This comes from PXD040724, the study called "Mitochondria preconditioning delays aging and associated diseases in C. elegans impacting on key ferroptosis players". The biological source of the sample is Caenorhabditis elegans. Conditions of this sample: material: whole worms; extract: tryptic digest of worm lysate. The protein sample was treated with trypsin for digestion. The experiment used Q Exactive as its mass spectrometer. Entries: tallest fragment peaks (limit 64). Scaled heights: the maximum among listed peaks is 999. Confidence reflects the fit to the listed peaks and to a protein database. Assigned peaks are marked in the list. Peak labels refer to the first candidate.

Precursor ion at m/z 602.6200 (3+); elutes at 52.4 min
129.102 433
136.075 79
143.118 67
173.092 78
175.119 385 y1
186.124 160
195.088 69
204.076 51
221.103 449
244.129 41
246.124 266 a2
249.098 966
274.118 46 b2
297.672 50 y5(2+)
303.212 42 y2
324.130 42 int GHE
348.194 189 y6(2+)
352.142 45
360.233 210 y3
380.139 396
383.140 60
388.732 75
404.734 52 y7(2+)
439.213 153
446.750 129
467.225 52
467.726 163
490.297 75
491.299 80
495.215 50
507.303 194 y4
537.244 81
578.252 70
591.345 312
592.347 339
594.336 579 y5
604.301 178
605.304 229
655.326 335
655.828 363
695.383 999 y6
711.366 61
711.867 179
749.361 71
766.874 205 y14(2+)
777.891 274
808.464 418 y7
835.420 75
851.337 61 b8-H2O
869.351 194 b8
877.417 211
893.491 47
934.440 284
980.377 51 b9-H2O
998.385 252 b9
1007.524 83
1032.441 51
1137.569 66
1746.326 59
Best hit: SWGHEGNTELTSFGKR
Confidence: 90%
Modified residues: none; Precursor error: -6.1 ppm; Share of listed intensity explained: 38%; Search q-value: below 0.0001; Species: Caenorhabditis elegans; Precursor neutral mass: 1804.838 Da; Stretches of unproven order: S1-W2, G3-T8